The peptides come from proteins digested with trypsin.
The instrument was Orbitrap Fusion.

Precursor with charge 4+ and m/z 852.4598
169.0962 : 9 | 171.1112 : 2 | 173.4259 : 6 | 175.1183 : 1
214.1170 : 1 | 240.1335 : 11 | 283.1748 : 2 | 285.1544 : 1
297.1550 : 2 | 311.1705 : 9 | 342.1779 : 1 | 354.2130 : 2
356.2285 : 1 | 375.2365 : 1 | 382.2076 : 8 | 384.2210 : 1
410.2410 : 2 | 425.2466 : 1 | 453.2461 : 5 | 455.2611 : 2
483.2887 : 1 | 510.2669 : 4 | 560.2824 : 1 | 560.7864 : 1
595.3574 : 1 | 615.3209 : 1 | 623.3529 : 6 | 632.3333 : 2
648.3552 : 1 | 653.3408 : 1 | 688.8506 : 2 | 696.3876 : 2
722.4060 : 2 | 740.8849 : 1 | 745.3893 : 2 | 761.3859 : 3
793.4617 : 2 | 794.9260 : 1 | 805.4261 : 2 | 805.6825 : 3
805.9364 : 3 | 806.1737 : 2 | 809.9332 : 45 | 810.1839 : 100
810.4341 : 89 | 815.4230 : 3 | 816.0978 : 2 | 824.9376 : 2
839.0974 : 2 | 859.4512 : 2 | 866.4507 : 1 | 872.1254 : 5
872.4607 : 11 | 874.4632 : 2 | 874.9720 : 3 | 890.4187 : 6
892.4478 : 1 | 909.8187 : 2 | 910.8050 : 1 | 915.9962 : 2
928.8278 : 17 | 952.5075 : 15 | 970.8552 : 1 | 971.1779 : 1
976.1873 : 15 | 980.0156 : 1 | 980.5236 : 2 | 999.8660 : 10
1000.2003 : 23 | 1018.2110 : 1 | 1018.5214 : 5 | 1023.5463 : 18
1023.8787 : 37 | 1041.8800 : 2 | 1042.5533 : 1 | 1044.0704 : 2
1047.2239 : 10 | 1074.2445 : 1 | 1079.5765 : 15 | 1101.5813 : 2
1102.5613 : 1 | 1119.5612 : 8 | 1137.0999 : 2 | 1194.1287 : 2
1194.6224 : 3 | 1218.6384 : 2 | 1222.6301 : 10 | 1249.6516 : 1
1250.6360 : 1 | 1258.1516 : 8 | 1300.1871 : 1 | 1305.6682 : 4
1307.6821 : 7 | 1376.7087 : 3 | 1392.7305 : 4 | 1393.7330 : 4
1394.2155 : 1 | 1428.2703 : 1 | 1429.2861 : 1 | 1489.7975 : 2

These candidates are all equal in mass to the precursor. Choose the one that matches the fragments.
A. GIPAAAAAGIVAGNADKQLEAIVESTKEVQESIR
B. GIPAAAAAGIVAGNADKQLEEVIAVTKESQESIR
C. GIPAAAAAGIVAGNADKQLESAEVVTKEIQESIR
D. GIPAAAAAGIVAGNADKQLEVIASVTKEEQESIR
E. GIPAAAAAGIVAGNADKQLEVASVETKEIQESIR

Result: D, GIPAAAAAGIVAGNADKQLEVIASVTKEEQESIR.

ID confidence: firm
Ion assignments:
171.1112  b(2)+
175.1183  y(1)+
214.1170  internal AAA
240.1335  internal PAA
285.1544  internal AAAA
311.1705  internal PAAA
342.1779  internal VAGN
375.2365  y(3)+
382.2076  internal PAAAA
410.2410  b(5)+
453.2461  internal PAAAAA
560.2824  y(9)++
560.7864  y(9)++ isotope
595.3574  a(8)+
615.3209  y(5)-NH3+
623.3529  b(8)+
632.3333  y(5)+
653.3408  y(11)++
688.8506  y(12)++
696.3876  y(18)+++
745.3893  y(13)++
761.3859  y(6)+
793.4617  b(10)+
794.9260  y(14)++
809.9332  y(32)++++
810.1839  y(32)++++ isotope
810.4341  y(32)++++ 2nd isotope
815.4230  y(22)+++
839.0974  y(23)+++
859.4512  y(15)++
872.1254  y(24)+++
872.4607  y(24)+++ isotope
890.4187  y(7)+
909.8187  y(25)+++
915.9962  y(16)++
928.8278  y(26)+++
952.5075  y(27)+++
976.1873  y(28)+++
980.0156  y(17)++
980.5236  y(17)++ isotope
999.8660  y(29)+++
1000.2003  y(29)+++ isotope
1018.5214  y(8)+
1023.5463  y(30)+++
1023.8787  y(30)+++ isotope
1044.0704  y(18)++
1047.2239  y(31)+++
1079.5765  y(32)+++
1101.5813  y(19)++
1119.5612  y(9)+
1137.0999  y(20)++
1194.1287  y(21)++
1194.6224  y(21)++ isotope
1218.6384  y(10)+
1222.6301  y(22)++
1249.6516  y(23)-NH3++
1258.1516  y(23)++
1305.6682  y(11)+
1307.6821  y(24)++
1376.7087  y(12)+
1392.7305  y(26)++
1428.2703  y(27)++
1489.7975  y(13)+